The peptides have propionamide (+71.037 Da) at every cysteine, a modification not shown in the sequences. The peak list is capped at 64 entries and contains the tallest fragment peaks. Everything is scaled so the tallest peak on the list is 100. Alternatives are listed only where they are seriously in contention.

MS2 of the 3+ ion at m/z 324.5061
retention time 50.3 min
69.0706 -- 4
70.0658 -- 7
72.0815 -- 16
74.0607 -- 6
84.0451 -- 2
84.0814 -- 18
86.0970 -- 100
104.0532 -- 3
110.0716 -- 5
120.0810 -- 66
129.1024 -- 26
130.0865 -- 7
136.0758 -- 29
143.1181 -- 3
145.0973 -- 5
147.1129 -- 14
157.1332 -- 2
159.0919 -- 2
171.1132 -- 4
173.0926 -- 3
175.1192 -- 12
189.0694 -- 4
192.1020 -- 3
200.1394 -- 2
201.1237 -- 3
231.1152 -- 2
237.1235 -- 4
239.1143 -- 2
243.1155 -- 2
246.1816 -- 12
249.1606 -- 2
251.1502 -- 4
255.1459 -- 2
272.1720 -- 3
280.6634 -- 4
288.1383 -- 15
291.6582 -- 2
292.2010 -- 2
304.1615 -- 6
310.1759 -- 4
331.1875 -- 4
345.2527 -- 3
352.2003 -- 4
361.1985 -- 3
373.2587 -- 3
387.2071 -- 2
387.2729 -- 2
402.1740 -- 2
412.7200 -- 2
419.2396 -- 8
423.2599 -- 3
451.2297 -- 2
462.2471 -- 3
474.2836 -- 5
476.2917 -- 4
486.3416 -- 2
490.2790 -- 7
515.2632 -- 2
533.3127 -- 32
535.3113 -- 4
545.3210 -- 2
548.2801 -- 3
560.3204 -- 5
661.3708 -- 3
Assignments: 147.1129 y1+ | 74.0607 y1++ | 310.1759 y2+ | 423.2599 y3+ | 560.3204 y4+ | 280.6634 y4++ | 661.3708 y5+ | 331.1875 y5++ | 412.7200 y6++ | 129.1024 y1-H2O+ | 130.0865 y1-NH3+ | 239.1143 TH internal | 251.1502 HL internal | 352.2003 THL internal | 515.2632 YTHL internal | 84.0814 immonium K-NH3 | 86.0970 immonium L/I | 110.0716 immonium H | 120.0810 immonium F | 136.0758 immonium Y
Shortlist:
1. FYTHLYK - 99%
Explained intensity: 59%
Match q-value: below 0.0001
Protein's organism: Homo sapiens
Precursor neutral mass: 970.496 Da

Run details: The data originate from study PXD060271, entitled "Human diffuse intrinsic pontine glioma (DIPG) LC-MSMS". The sample derives from Homo sapiens. Protein digestion was performed with trypsin. The instrument was Q Exactive HF, and the fragmentation method was HCD.